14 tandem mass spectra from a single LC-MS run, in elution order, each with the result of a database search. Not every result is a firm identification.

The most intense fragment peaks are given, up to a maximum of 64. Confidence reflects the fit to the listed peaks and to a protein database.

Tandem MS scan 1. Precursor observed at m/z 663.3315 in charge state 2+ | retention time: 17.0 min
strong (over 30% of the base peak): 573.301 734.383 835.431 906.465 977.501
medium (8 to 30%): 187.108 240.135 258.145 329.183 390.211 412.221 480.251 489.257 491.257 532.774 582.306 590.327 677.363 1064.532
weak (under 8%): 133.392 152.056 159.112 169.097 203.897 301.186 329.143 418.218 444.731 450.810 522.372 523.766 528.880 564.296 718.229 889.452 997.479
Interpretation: no peptide assigned

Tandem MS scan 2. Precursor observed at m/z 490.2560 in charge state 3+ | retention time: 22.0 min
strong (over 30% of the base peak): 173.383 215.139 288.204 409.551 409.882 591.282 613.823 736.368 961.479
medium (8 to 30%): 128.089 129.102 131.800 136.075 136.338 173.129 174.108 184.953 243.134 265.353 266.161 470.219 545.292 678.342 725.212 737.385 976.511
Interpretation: no peptide assigned

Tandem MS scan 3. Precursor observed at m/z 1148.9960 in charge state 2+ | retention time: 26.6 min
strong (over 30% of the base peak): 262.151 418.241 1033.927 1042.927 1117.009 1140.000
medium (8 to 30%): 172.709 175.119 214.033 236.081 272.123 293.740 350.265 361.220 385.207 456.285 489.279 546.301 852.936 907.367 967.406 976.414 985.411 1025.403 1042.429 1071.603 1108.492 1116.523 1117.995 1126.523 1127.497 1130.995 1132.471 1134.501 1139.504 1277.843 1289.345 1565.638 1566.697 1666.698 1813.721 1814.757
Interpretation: none found

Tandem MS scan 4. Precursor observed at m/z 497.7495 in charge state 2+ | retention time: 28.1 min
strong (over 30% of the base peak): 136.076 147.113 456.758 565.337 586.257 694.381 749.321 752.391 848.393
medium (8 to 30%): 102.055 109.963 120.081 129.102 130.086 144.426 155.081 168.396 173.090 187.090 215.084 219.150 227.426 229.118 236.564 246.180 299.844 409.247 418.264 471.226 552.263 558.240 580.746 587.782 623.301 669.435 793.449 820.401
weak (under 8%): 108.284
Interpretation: no peptide assigned

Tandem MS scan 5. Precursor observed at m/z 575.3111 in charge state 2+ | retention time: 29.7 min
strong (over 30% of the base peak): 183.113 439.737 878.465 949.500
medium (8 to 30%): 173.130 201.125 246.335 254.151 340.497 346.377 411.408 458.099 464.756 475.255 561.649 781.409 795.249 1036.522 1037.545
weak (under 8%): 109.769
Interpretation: unknown

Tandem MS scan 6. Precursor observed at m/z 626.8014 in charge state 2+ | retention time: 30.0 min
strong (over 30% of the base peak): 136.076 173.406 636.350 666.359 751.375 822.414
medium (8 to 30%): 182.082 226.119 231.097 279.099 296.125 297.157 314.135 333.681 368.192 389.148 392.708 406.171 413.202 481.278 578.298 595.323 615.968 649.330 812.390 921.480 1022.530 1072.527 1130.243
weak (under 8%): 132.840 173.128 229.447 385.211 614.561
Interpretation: unknown

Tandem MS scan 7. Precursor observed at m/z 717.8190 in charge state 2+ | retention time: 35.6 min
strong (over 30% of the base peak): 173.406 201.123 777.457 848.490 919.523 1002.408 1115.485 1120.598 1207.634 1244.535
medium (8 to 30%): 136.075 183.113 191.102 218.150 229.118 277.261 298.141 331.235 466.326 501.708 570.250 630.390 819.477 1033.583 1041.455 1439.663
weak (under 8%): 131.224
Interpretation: unknown
Part of the spectrum fits: EVSSNAAFDALLAK/2 at m/z 718.37, with 218.150 is y2, 229.118 is b2, 331.235 is y3, 848.490 is y8, 919.523 is y9, 1120.598 is y11, 1207.634 is y12

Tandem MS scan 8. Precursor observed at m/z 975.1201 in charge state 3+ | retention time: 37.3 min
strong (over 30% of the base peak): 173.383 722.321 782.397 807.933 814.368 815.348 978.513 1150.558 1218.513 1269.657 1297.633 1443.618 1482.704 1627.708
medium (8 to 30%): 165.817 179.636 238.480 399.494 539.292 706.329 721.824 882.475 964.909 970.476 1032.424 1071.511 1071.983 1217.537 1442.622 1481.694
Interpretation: not identified

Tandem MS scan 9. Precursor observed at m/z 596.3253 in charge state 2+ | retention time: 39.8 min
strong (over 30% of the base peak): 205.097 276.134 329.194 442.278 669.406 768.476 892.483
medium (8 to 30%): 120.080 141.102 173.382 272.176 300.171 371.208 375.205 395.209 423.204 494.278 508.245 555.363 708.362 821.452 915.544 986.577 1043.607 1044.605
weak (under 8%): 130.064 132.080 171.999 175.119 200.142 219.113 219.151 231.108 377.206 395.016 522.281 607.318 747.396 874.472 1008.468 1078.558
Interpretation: LWALTVMTEK
Confidence: secure
Close rivals: none
Modified residues: none
Precursor mass error: -0.7 ppm
Organism: Ferrimicrobium acidiphilum
Explained peaks: 272.176 is a2, 300.171 is b2, 371.208 is b3, 377.206 is y3, 508.245 is y4, 607.318 is y5, 708.362 is y6, 821.452 is y7, 874.472 is y8-H2O, 892.483 is y8, 1078.558 is y9
Likely co-fragmented peptide: FGAFVNILPGR/2 at m/z 595.84, with 175.119 is y1, 205.097 is b2, 276.134 is b3, 329.194 is y3, 423.204 is b4, 442.278 is y4, 555.363 is y5, 669.406 is y6, 768.476 is y7, 915.544 is y8, 986.577 is y9, 1043.607 is y10

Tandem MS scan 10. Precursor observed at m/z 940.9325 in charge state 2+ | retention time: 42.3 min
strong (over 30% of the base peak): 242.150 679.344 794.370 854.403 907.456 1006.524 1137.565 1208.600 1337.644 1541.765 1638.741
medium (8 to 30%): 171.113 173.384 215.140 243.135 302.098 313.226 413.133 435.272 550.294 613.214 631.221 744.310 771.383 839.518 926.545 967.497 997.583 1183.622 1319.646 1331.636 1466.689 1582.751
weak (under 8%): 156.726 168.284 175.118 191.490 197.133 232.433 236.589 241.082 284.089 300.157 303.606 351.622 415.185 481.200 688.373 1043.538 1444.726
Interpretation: none found

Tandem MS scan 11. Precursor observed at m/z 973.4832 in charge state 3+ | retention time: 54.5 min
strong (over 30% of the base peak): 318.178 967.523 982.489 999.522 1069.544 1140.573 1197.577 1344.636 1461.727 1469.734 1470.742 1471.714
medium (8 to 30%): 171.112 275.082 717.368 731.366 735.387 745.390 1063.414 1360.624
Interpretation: unidentified

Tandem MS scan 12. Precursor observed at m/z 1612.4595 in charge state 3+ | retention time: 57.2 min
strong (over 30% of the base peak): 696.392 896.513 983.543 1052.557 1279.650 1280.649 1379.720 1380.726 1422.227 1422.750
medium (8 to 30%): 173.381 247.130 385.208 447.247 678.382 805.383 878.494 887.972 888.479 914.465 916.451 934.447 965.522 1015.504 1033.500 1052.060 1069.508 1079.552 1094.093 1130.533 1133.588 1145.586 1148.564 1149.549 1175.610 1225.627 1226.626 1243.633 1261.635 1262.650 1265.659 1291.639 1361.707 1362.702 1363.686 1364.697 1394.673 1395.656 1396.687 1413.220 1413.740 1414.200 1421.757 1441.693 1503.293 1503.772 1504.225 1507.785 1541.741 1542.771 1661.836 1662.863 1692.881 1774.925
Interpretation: none found

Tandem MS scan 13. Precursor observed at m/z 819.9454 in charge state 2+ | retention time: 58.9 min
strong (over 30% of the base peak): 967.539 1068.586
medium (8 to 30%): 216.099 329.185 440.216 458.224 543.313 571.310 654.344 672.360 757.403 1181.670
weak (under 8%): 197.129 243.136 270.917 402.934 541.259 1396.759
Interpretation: no peptide assigned

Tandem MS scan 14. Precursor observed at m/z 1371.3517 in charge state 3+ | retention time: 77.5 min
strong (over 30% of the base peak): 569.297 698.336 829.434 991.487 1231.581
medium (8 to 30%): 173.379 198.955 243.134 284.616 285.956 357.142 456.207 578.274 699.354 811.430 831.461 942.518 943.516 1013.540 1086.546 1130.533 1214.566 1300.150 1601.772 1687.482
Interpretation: no confident match

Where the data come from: Material from Ferrimicrobium acidiphilum DSM 19497 was analysed. Experimental condition: strain: DSM 19497; material: cells. Protease for the digest: trypsin. Spectra were recorded on Orbitrap Fusion using HCD fragmentation.